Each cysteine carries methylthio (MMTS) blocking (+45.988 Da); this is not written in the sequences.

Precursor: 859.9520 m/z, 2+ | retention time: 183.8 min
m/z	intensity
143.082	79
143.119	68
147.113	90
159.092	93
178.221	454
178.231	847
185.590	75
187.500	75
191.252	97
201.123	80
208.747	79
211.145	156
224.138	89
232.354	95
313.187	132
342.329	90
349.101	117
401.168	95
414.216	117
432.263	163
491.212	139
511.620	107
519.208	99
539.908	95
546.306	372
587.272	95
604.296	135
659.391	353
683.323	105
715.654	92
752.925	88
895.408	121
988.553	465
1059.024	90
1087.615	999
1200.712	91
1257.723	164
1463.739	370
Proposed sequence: AAIGCGIVESILNWVK
Estimated probability: 99%
Mass error: -0.1 ppm | Matched intensity: 54% | Protein: DNA topoisomerase 2-alpha (Top2a, Q01320) | Residues: 400-415
Ion assignments: b2 143.082 | y1 147.113 | imm(W) 159.092 | SI internal 201.123 | b4 313.187 | LNW internal 414.216 | y3 432.263 | a6 491.212 | b6 519.208 | y4 546.306 | y5 659.391 | y8 988.553 | y9 1087.615 | y10 1200.712 | y11 1257.723 | y13 1463.739

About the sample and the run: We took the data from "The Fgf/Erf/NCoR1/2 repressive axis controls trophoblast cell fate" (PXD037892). The biological material was derived from Mus musculus. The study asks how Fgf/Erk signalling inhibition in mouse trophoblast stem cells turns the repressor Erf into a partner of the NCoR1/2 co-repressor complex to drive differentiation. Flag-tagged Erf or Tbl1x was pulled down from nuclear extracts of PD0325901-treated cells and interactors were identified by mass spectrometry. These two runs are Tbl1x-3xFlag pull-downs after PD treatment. Anti-FLAG M2 co-immunoprecipitation from nuclear extracts of Tbl1x-3xFlag trophoblast stem cells; on-bead trypsin/LysC digestion; nano RSLC coupled to Orbitrap Fusion Lumos or Q Exactive HF. Sample details: strain: TSGFP trophoblast stem cell line; material: trophoblast stem cells; genotype: Tbl1x-3xFlag overexpression; treatment: PD0325901; dose: 3 µM; extract: anti-FLAG co-immunoprecipitation of nuclear extract, on-bead digest; method: Orbitrap Fusion Lumos. Enzyme: trypsin. Fragmentation method: HCD.